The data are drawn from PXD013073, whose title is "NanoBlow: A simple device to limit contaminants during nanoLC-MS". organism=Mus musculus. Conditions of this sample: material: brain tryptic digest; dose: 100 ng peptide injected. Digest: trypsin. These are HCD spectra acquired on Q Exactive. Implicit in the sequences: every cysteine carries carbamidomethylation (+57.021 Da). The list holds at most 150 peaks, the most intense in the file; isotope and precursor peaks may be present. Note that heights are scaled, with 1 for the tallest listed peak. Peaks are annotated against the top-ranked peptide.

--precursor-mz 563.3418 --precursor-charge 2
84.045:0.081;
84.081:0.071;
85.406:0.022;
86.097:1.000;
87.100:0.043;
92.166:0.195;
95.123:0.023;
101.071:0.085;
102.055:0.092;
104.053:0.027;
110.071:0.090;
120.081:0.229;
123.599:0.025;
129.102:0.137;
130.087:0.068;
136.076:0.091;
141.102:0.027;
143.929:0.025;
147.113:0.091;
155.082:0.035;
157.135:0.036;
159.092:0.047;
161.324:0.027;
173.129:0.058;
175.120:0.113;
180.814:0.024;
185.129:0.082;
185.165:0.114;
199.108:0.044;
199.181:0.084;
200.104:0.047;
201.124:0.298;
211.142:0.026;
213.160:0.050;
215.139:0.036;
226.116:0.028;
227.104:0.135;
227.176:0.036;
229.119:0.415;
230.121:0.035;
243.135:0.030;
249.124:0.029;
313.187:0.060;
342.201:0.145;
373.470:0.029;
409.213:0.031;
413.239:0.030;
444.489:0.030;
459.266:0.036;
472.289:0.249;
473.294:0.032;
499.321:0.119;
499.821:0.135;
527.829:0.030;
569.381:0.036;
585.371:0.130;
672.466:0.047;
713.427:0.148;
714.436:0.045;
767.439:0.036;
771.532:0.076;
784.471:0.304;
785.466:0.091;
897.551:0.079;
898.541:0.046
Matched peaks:
imm Q-NH3	84.045
imm L/I	86.097
imm L/I isotope	87.100
imm Q	101.071
int(LA-CO)	157.135
y1	175.120
int(LA)	185.129
int(LL-CO)	199.181
int(AQ)	200.104
a2	201.124
int(LP)	211.142
int(LL)	227.176
b2	229.119
b2 isotope	230.121
int(LAQ)	313.187
b3	342.201
b4	413.239
y4	472.289
y4 isotope	473.294
y5	585.371
y6	713.427
y6 isotope	714.436
y7-NH3	767.439
y7	784.471
y8	897.551
Top hit: DLLAQLPSLR - confident
Mods: none | Calculated mass: 1124.6554 Da | Precursor mass error: +12.1 ppm | Explained intensity: 59% | Backbone bonds with an ion: 6 of 9 | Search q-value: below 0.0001 | From protein: Trophoblast glycoprotein (Tpbg, Q9Z0L0) | Observed mass: 1124.669 Da